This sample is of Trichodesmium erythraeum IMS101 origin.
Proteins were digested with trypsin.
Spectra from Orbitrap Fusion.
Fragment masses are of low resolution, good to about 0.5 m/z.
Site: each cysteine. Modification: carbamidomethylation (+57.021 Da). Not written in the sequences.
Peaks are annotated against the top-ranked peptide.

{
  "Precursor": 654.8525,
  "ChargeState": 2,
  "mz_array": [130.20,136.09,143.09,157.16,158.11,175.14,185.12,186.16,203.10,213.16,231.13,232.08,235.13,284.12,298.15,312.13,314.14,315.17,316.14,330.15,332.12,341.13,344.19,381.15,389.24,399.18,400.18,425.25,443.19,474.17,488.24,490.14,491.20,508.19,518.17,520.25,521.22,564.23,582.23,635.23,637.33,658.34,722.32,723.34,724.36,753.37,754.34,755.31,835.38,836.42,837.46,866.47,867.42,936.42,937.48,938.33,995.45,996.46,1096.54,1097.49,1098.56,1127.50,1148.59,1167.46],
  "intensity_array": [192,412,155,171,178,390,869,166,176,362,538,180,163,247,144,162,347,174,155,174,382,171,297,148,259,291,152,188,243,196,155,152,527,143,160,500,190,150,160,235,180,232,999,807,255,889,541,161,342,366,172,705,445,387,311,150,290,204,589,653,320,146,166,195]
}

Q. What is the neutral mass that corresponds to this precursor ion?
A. 1307.690 Da, where the mass equals 2 times (m/z − 1.00728).

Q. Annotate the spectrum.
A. 175.14 -> y(1) | 491.20 -> y(4) | 753.37 -> y(6) | 866.47 -> y(7) | 995.45 -> y(8) | 1096.54 -> y(9) | 213.16 -> b(2) | 314.14 -> b(3) | 443.19 -> b(4) | 157.16 -> y(1)-H2O | 158.11 -> y(1)-NH3 | 474.17 -> y(4)-NH3 | 425.25 -> b(4)-H2O | 185.12 -> a(2) | 637.33 -> b(6)-H2O or y(5)-NH3 | 136.09 -> Imm-Y | 754.34 -> y(6) M+1 | 867.42 -> y(7) M+1 | 996.46 -> y(8) M+1

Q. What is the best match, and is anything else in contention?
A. LVTELVYGCVR, near certain

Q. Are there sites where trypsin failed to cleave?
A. No.

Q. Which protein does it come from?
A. 16S rRNA (cytosine(967)-C(5))-methyltransferase (Tery_0744, Q118A0), residues 43 to 53.